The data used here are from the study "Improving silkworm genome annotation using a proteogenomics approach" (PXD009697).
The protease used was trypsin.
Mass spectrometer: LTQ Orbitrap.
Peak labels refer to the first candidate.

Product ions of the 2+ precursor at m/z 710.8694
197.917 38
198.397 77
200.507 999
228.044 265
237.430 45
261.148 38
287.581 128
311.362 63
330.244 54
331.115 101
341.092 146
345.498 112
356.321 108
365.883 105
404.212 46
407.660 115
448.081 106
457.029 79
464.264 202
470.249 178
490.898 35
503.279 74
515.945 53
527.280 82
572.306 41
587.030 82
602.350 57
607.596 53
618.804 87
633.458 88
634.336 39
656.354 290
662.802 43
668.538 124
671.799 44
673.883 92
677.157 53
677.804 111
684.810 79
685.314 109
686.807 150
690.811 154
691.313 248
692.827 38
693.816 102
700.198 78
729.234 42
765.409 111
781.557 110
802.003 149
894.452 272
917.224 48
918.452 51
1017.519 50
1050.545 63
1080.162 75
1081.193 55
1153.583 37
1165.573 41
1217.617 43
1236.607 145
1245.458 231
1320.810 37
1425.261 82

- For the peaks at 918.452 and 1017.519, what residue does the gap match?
  With a residue mass of 99.068, valine (V) matches the gap of 99.067.

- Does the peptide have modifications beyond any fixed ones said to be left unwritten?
  The answer is no.

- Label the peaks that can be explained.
  404.212 is y_4, 503.279 is y_5, 527.280 is b_6, 602.350 is y_6, 618.804 is y_12^2, 765.409 is y_7, 894.452 is y_8, 918.452 is b_9, 1017.519 is b_10, 1050.545 is y_10, 1165.573 is y_11, 1236.607 is y_12

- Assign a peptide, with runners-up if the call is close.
  AIADGVEYVVEAGK, probability 99%